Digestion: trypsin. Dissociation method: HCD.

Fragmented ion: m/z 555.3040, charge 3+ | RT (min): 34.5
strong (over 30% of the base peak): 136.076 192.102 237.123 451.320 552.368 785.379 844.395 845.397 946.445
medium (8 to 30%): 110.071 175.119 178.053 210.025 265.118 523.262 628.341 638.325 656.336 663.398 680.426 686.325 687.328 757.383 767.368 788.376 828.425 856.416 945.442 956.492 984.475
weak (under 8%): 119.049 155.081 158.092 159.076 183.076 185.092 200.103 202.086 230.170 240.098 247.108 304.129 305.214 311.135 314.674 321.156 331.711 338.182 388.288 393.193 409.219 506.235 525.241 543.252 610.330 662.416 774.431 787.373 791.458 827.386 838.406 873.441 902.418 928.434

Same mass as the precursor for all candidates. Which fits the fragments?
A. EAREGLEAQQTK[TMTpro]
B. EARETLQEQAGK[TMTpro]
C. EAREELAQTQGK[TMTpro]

A, sequence EAREGLEAQQTK[TMTpro]. The b and y ions that match come to 9 for A, 2 for B and 1 for C.

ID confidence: almost certain
Ions assigned: 451.32: y1+ | 552.37: y2+ | 680.43: y3+ | 543.25: b5+ | 656.34: b6+ | 785.38: b7+ | 393.19: b7++ | 856.42: b8+ | 984.48: b9+ | 662.42: y3-H2O+ | 663.40: y3-NH3+ | 331.71: y3-H2O++ | 791.46: y4-NH3+ | 183.08: b2-H2O+ | 525.24: b5-H2O+ | 638.33: b6-H2O+ | 767.37: b7-H2O+ | 838.41: b8-H2O+ | 628.34: a6+ | 757.38: a7+ | 828.43: a8+ | 305.21: cleaved tag